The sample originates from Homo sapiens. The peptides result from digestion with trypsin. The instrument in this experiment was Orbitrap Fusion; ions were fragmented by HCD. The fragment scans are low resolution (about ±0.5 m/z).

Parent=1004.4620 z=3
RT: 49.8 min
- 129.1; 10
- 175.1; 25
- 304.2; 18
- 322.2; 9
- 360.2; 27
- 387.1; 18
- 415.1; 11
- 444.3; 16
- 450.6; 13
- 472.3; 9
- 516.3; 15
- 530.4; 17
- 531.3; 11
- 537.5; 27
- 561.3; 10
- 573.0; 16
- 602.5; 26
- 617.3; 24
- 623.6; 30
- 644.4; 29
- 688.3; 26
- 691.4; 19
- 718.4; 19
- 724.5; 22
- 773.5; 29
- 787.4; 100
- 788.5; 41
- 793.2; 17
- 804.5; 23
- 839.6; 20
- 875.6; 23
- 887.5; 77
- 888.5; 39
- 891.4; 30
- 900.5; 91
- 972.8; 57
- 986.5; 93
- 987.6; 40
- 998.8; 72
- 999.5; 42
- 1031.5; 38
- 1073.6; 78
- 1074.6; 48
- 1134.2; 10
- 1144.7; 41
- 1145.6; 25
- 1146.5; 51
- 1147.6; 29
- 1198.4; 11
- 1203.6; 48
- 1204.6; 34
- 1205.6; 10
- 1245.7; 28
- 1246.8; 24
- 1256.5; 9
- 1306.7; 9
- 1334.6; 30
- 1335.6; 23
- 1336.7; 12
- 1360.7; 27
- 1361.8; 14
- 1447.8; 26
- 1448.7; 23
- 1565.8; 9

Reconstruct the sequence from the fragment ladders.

The precursor at m/z 1004.4620, charge 3+, has a neutral mass of 3010.364 Da.

y series, read from the C-terminus, beginning at water plus a proton (19.018):
y1 175.1: +156.1 = R
y3 360.2: +185.1 = a gap, perhaps A + N, or G + K/Q
y5 530.4: +170.2 = a gap, perhaps A + V, or G + L/I
y6 644.4: +114.0 = N
y7 773.5: +129.1 = E
y8 887.5: +114.0 = N
y9 986.5: +99.0 = V
y10 1073.6: +87.1 = S
y11 1144.7: +71.1 = A
y12 1245.7: +101.0 = T
y13 1360.7: +115.0 = D
y14 1447.8: +87.1 = S
The last y ion falls 1563.6 short of MH+, which corresponds to an unassigned stretch

b-ion ladder, read starting at the N-terminus, from a single proton (1.007):
b(n) 617.3: +616.3 = an unassigned stretch
b(n) 688.3: +71.0 = A
b(n) 787.4: +99.1 = V
b(n) 900.5: +113.1 = L/I
b(n) 1031.5: +131.0 = M
b(n) 1146.5: +115.0 = D
b(n) 1203.6: +57.1 = G
b(n) 1334.6: +131.0 = M

Between the cleavages of b 1334.6 and y 1447.8, by the precursor mass: 230.0 = a gap, perhaps D + D, or E + T, or M + V

Reading, N- to C-terminus: <gap 616.3>AVLMDGM<gap 230.0>SDTASVNEN<gap 170.2><gap 185.1>R (unresolved stretches are given as masses). Mass does not tell L from I, so L stands for either.

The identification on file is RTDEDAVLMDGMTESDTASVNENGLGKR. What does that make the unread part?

- RTDED: calculated 616.245, observed 616.3
- TE: calculated 230.090, observed 230.0
- GL: calculated 170.106, observed 170.2
- GK: calculated 185.116, observed 185.1
Whole peptide: calculated 3010.361 Da, measured 3010.364.

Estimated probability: 99%
Ion assignments:
a1	129.1
y1	175.1
y3	360.2
y8^2	444.3
b9^2	516.3
y5	530.4
y10^2	537.5
y11^2	573.0
b11^2	602.5
b5	617.3
y12^2	623.6
y6	644.4
b6	688.3
b13^2	718.4
y14^2	724.5
y7	773.5
b7	787.4
b7 isotope	788.5
y16^2	839.6
y8	887.5
y8 isotope	888.5
b8	900.5
y9	986.5
y9 isotope	987.6
parent-H2O^3	998.8
b9	1031.5
y10	1073.6
y10 isotope	1074.6
y11	1144.7
y11 isotope	1145.6
b10	1146.5
b10 isotope	1147.6
y23^2	1198.4
b11	1203.6
b11 isotope	1204.6
y12	1245.7
y12 isotope	1246.8
b12	1334.6
b12 isotope	1335.6
y13	1360.7
y13 isotope	1361.8
y14	1447.8
y14 isotope	1448.7